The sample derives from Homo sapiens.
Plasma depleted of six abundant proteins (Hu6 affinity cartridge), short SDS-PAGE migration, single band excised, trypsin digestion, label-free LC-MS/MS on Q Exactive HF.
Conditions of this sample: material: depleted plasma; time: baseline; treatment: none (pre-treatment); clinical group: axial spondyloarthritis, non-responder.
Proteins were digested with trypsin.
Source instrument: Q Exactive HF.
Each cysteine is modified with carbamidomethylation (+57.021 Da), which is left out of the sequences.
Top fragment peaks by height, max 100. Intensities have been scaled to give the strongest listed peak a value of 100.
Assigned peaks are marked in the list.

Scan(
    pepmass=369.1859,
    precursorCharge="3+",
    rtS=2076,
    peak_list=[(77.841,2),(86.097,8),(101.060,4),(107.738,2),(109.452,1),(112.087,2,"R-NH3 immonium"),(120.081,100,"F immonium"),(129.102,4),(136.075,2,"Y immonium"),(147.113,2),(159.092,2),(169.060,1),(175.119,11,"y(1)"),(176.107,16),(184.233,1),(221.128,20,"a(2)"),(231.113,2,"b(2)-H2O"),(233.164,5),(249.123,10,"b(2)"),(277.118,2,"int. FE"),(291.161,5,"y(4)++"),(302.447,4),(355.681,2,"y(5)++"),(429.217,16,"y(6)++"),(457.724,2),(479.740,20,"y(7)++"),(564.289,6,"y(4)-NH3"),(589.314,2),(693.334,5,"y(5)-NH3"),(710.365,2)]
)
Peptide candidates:
* FTFEYSRR | 0.99
Modified residues: none
Elemental formula: C51H72N14O14
Calculated mass: 1104.5352 Da
Precursor error: +0.6 ppm
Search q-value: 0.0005
Source protein: Afamin (AFM, P43652)
Position in protein: 354-361
Observed mass: 1104.536 Da
Order not shown by the fragments: Y5-R7